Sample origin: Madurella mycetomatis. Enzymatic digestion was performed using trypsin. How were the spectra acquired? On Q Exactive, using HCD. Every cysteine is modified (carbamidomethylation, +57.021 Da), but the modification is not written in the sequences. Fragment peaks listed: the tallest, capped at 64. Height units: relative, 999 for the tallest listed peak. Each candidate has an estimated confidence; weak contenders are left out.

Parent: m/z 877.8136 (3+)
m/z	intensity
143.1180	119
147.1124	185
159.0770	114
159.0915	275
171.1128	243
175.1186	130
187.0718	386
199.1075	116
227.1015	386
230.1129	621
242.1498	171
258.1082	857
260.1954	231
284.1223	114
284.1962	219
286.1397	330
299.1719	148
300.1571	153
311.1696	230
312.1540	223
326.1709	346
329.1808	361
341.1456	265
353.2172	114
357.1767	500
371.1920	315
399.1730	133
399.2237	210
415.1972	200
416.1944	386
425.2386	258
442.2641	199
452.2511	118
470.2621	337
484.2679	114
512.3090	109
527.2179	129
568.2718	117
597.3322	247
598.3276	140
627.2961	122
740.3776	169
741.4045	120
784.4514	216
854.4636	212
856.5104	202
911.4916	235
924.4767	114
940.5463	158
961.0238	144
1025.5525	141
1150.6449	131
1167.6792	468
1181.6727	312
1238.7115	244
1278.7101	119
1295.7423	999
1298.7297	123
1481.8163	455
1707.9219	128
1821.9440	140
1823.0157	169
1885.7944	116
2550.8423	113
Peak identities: [(147.1124, "y1 +K"), (260.1954, "y2 +L"), (784.4514, "y7"), (940.5463, "y8 +R"), (1167.6792, "y11 +GAV"), (1238.7115, "y12 +A"), (1295.7423, "y13 +G"), (1481.8163, "y14 +W"), (741.4045, "y14(2+)"), (1707.9219, "y16 +PE"), (854.4636, "y16(2+)"), (1821.9440, "y18 +GG"), (911.4916, "y18(2+)"), (961.0238, "y19(2+) +V"), (187.0718, "b2 +AD"), (258.1082, "b3 +A"), (357.1767, "b4 +V"), (470.2621, "b5 +L"), (924.4767, "b20(2+)"), (1150.6449, "y11-NH3"), (1278.7101, "y13-NH3"), (452.2511, "b5-H2O"), (159.0770, "a2"), (230.1129, "a3"), (329.1808, "a4"), (442.2641, "a5"), (143.1180, "int. AV-CO"), (171.1128, "int. AV"), (199.1075, "int. PE-CO"), (227.1015, "int. PE"), (242.1498, "int. LGA"), (284.1223, "int. GPE"), (284.1962, "int. AVL"), (286.1397, "int. DAV"), (299.1719, "int. QGL"), (311.1696, "int. VGGP"), (341.1456, "int. GGPE"), (399.2237, "int. DAVL"), (159.0915, "imm(W)")]
Peptide candidates: {"ADAVLLGAVGGPEWGAGAVRPEQGLLK": "99%"}
Modifications: none | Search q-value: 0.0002 | Organism: Madurella mycetomatis | Precursor neutral mass: 2630.419 Da | Cleavage: one end was not made by the enzyme | Residues whose order the peaks leave open: A1-D2, L6-A8, P12-E13, G17-V19, P21-L25